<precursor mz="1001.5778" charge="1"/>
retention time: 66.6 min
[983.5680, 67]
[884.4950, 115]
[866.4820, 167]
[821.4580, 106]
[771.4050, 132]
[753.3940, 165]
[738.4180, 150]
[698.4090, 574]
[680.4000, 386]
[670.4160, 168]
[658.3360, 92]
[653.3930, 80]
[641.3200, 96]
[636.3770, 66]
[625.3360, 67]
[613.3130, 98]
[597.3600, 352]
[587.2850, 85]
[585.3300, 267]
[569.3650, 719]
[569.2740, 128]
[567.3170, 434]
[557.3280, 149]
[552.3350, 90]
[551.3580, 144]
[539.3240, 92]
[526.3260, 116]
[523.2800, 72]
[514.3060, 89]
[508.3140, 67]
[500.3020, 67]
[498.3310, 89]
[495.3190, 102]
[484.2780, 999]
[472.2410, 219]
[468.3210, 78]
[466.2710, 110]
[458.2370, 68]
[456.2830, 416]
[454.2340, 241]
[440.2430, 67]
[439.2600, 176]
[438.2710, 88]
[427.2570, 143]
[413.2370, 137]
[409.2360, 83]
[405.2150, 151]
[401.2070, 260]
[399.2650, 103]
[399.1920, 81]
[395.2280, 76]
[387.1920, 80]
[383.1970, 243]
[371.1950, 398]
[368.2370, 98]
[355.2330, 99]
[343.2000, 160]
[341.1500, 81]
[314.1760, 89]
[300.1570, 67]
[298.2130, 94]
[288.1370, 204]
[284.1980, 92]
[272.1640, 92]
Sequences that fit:
#1 LLAEGITWV (confidence 0.99)
Calculated monoisotopic mass: 1000.5593 Da
Explained intensity: 51%
Backbone bonds with an ion: 6 of 8
From protein: Calcium load-activated calcium channel (TMCO1, Q9UM00)
Position in protein: 71-79
Protein's organism: Homo sapiens
Precursor neutral mass: 1000.571 Da
Peak identities:
[983.5680, 67] (prec-H2O)
[884.4950, 115] (b8)
[866.4820, 167] (b8-H2O)
[821.4580, 106] (n/a)
[771.4050, 132] (n/a)
[753.3940, 165] (n/a)
[738.4180, 150] (n/a)
[698.4090, 574] (b7)
[680.4000, 386] (b7-H2O)
[670.4160, 168] (a7)
[658.3360, 92] (n/a)
[653.3930, 80] (n/a)
[641.3200, 96] (n/a)
[636.3770, 66] (n/a)
[625.3360, 67] (n/a)
[613.3130, 98] (n/a)
[597.3600, 352] (b6)
[587.2850, 85] (n/a)
[585.3300, 267] (n/a)
[569.3650, 719] (a6)
[569.2740, 128] (n/a)
[567.3170, 434] (n/a)
[557.3280, 149] (n/a)
[552.3350, 90] (n/a)
[551.3580, 144] (n/a)
[539.3240, 92] (n/a)
[526.3260, 116] (n/a)
[523.2800, 72] (n/a)
[514.3060, 89] (n/a)
[508.3140, 67] (n/a)
[500.3020, 67] (n/a)
[498.3310, 89] (n/a)
[495.3190, 102] (n/a)
[484.2780, 999] (b5)
[472.2410, 219] (n/a)
[468.3210, 78] (n/a)
[466.2710, 110] (b5-H2O)
[458.2370, 68] (int. GITW)
[456.2830, 416] (a5)
[454.2340, 241] (n/a)
[440.2430, 67] (n/a)
[439.2600, 176] (n/a)
[438.2710, 88] (n/a)
[427.2570, 143] (b4)
[413.2370, 137] (n/a)
[409.2360, 83] (n/a)
[405.2150, 151] (y3)
[401.2070, 260] (int. EGIT)
[399.2650, 103] (a4)
[399.1920, 81] (n/a)
[395.2280, 76] (n/a)
[387.1920, 80] (n/a)
[383.1970, 243] (n/a)
[371.1950, 398] (int. LAEG)
[368.2370, 98] (n/a)
[355.2330, 99] (n/a)
[343.2000, 160] (n/a)
[341.1500, 81] (n/a)
[314.1760, 89] (int. LAE)
[300.1570, 67] (int. EGI)
[298.2130, 94] (b3)
[288.1370, 204] (n/a)
[284.1980, 92] (n/a)
[272.1640, 92] (int. GIT)

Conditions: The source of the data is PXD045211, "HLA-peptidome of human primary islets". Species: Homo sapiens. Conditions of this sample: material: pancreatic islets; clinical group: non-diabetic donor; treatment: none (untreated); extract: HLA class I-bound peptides (W6/32 immunoprecipitation). Data were acquired on peptides that had not been treated with a protease. Data were collected on timsTOF SCP.